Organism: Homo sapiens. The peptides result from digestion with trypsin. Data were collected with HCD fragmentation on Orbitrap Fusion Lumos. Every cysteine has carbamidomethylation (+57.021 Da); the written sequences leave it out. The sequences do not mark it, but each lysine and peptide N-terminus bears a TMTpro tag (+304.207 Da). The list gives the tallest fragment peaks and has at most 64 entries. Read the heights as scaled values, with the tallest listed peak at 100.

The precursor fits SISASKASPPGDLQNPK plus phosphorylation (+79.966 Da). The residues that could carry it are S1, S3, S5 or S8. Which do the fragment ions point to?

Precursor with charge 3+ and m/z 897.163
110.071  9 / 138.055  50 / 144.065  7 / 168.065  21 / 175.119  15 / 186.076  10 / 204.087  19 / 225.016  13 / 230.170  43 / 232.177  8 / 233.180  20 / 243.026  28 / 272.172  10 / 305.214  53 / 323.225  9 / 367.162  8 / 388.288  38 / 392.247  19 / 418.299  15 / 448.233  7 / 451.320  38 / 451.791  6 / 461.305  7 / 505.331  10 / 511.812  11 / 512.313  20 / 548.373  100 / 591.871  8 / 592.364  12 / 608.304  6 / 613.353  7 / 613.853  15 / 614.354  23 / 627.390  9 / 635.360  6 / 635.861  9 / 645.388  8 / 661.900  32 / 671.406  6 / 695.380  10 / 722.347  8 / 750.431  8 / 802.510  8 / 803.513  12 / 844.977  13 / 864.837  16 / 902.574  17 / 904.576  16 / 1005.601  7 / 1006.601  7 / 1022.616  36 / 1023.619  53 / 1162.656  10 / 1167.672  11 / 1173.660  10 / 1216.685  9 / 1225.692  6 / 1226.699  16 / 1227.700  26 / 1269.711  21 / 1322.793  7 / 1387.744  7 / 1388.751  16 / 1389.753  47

The ion evidence from b6^2 at 591.871, b7^2 at 627.390 and b5 at 750.431 matches a modified S8 and not a modification on S5. Supporting ion data: b3 at 592.364, b7^2 at 627.390 and b5 at 750.431. Fit: S8, not S3. A fit to b1 at 392.247, b2 at 505.331 and b3 at 592.364 is obtained with S8 and not with S1. Result: site S8, SISASKAS(ph)PPGDLQNPK.

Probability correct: 99%
Ions assigned: 305.21 = whole tag, 367.16 = internal PPGD, 392.25 = b1, 451.32 = y1, 505.33 = b2, 548.37 = y2, 591.87 = b6^2, 592.36 = b3, 608.30 = internal PPGDLQ, 627.39 = b7^2, 635.36 = y9^2, 635.86 = y9^2 13C, 645.39 = b4-H2O, 661.90 = b8-H3PO4^2, 750.43 = b5, 844.98 = b12-H3PO4^2, 1269.71 = y9, 1322.79 = b8-H3PO4